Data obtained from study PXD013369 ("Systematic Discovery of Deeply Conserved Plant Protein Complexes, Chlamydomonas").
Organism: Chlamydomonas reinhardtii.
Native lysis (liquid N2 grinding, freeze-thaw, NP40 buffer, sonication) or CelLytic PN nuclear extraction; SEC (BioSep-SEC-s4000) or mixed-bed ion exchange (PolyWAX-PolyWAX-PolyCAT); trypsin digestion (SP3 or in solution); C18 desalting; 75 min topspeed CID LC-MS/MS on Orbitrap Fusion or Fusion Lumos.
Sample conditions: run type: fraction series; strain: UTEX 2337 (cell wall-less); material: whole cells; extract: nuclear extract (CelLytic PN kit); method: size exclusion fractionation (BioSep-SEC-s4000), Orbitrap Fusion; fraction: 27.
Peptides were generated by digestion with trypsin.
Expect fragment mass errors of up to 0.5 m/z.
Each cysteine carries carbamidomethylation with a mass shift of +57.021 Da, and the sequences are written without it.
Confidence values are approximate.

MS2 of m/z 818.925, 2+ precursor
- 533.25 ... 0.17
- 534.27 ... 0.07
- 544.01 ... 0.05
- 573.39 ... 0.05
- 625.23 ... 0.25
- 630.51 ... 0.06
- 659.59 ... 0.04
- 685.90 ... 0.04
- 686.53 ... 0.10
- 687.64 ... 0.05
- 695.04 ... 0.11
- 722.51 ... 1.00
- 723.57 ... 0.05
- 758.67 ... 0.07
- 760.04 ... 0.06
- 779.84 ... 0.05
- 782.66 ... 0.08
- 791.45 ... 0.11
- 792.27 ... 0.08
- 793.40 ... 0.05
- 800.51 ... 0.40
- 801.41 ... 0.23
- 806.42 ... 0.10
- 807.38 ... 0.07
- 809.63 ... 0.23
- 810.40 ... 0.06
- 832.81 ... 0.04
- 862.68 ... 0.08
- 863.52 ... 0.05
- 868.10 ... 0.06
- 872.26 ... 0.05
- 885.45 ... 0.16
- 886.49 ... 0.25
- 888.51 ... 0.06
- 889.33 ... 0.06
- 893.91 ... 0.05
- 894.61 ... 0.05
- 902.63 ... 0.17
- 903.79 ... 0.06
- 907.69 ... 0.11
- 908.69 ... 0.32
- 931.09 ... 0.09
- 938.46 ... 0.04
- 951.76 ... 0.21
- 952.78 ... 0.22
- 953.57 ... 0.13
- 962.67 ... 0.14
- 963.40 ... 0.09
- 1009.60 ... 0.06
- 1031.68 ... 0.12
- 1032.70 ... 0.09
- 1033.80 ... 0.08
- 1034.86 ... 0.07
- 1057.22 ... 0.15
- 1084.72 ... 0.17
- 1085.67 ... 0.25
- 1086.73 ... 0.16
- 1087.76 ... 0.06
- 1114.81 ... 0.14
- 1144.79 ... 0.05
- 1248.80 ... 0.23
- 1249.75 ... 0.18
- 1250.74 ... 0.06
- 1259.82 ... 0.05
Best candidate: TFEDLETDLLKGQK
Assignment confidence: secure, 99%
Other candidates: none
Calculated mass: 1635.8356 Da; Explained intensity: 11%; Source protein: Glycerol-3-phosphate dehydrogenase [NAD(+)] (CHLRE_10g421700v5, A0A2K3D977); Position in protein: 607-620; Taxon: Chlamydomonas reinhardtii; Stretches of unproven order: T1-F2, T7-D8, L10-K14
Peak labels: 573.39 y5, 686.53 y6, 902.63 y8, 1031.68 y9, 1144.79 y10, 1259.82 y11, 630.51 y11^2+, 695.04 y12^2+, 687.64 y6 isotope, 903.79 y8 isotope, 1032.70 y9 isotope